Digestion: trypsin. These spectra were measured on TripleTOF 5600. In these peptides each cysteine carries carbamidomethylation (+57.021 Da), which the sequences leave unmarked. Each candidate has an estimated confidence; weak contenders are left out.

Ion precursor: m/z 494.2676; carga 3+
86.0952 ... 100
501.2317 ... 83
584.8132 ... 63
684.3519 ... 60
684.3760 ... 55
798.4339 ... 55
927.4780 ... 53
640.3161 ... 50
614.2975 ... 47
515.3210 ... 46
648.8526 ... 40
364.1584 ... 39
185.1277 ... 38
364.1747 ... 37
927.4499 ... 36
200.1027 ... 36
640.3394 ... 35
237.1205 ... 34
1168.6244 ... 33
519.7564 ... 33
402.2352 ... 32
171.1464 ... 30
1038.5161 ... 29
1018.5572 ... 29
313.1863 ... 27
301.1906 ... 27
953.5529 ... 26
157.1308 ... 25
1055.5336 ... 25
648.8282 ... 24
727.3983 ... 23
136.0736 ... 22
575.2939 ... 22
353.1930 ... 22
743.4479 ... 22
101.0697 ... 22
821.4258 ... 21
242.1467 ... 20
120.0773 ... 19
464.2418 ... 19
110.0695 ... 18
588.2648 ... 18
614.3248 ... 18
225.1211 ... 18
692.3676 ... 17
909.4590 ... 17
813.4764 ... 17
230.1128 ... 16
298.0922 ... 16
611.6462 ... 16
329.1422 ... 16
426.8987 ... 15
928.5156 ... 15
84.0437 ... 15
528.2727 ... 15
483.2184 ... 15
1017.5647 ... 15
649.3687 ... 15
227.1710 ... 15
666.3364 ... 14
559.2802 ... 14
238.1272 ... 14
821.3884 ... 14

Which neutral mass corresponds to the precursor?
1479.781 Da, calculated as (m/z − 1.00728) × 3.

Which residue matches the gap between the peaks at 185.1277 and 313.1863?
The residue matching the gap of 128.0586 is glutamine (Q), residue mass 128.0586.

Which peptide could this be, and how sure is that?
IAQLQEALLHCGK (prob. 99%)

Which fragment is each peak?
imm. E-H2O: 84.04
imm. L/I: 86.10
imm. H: 110.07
a2: 157.13
b2: 185.13
int. AQ: 200.10
b3: 313.19
y3: 364.16
y8^2+: 464.24
y4-H2O: 483.22
y4: 501.23
y9-NH3^2+: 519.76
y9^2+: 528.27
y10^2+: 584.81
y5: 614.30
y11-NH3^2+: 640.32
y11^2+: 648.83
b6-NH3: 666.34
y12^2+: 684.35
y6: 727.40
y7: 798.43
y8-H2O: 909.46
y8: 927.48
y9-NH3: 1038.52
y9: 1055.53
y10: 1168.62

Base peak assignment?
Assignment for m/z 86.0952: imm. L/I, i.e. the immonium ion of leucine or isoleucine.

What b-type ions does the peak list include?
b2 and b3.